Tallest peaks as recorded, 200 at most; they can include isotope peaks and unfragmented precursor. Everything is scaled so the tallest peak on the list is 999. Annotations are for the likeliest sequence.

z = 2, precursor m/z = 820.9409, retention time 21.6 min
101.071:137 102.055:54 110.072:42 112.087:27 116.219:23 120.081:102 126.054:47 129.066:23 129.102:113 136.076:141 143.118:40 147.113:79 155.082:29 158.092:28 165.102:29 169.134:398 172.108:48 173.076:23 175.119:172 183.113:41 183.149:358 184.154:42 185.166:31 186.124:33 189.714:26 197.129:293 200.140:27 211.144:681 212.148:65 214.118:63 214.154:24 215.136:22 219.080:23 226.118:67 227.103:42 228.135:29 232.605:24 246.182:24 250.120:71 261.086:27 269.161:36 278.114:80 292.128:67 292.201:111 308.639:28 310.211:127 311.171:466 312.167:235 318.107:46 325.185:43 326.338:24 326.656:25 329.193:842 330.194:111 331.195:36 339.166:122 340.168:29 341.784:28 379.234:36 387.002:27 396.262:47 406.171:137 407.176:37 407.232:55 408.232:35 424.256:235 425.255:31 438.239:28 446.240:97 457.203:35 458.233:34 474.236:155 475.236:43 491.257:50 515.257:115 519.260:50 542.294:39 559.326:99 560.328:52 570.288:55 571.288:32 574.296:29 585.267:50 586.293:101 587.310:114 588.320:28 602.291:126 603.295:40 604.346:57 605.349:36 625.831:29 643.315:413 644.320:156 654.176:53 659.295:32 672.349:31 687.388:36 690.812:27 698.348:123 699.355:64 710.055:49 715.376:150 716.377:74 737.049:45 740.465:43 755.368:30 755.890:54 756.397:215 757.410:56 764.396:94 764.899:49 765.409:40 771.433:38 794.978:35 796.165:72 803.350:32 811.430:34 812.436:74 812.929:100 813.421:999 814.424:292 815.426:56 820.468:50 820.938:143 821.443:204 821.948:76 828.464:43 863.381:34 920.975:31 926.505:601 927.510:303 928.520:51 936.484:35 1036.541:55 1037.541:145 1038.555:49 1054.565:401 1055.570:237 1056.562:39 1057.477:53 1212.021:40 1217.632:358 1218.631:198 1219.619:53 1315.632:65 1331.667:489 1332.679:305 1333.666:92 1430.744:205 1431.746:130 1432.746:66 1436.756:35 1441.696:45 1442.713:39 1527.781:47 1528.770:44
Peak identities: 175.119 -> y1, 329.193 -> y3, 458.233 -> y4, 515.257 -> y5, 586.293 -> y6, 643.315 -> y7, 756.397 -> y8, 813.421 -> y9, 926.505 -> y10, 1054.565 -> y11, 1217.632 -> y12, 1331.667 -> y13, 1430.744 -> y14, 1527.781 -> y15, 764.396 -> y15++, 211.144 -> b2, 310.211 -> b3, 424.256 -> b4, 587.310 -> b5, 715.376 -> b6, 828.464 -> b7, 158.092 -> y1-NH3, 312.167 -> y3-NH3, 1036.541 -> y11-H2O, 1037.541 -> y11-NH3, 755.890 -> y15-NH3++, 292.201 -> b3-H2O, 407.232 -> b4-NH3, 570.288 -> b5-NH3, 698.348 -> b6-NH3, 811.430 -> b7-NH3, 183.149 -> a2, 396.262 -> a4, 559.326 -> a5, 812.436 -> prec-NH3++, 820.938 -> prec++, 129.066 -> internal-GA, 155.082 -> internal-PG, 169.134 -> internal-PV-CO, 186.124 -> internal-VN-CO, 197.129 -> internal-PV, 214.118 -> internal-VN, 227.103 -> internal-EP, 228.135 -> internal-GLG, 250.120 -> internal-NY-CO, 278.114 -> internal-NY, 292.128 -> internal-YQ, 311.171 -> internal-PVN, 406.171 -> internal-NYQ, 474.236 -> internal-PVNY, 519.260 -> internal-NYQL, 602.291 -> internal-PVNYQ, 101.071 -> immonium Q, 102.055 -> immonium E, 112.087 -> immonium R-NH3, 136.076 -> immonium Y, 184.154 -> a2 isotope, 212.148 -> b2 isotope, 330.194 -> y3 isotope, 331.195 -> y3 2nd isotope, 407.176 -> internal-NYQ isotope, 425.255 -> b4 isotope, 475.236 -> internal-PVNY isotope, 560.328 -> a5 isotope, 571.288 -> b5-NH3 isotope, 603.295 -> internal-PVNYQ isotope, 644.320 -> y7 isotope, 699.355 -> b6-NH3 isotope, 716.377 -> b6 isotope, 764.899 -> y15++ isotope, 814.424 -> y9 isotope, 815.426 -> y9 2nd isotope, 821.443 -> prec++ isotope, 821.948 -> prec++ 2nd isotope, 927.510 -> y10 isotope, 928.520 -> y10 2nd isotope, 1055.570 -> y11 isotope, 1218.631 -> y12 isotope, 1332.679 -> y13 isotope, 1431.746 -> y14 isotope, 1432.746 -> y14 2nd isotope
Sequences that fit:
- LPVNYQLGLGAGEPGR [0.99]
Precursor error: -0.6 ppm; Backbone bonds with an ion: 14 of 15; Neutral mass: 1639.867 Da; Order not shown by the fragments: P14-G15

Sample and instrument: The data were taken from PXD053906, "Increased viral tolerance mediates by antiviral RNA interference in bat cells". In terms of species, the sample is from Pteropus alecto. Digestion: trypsin. Instrument: Q Exactive HF (fragmentation by HCD).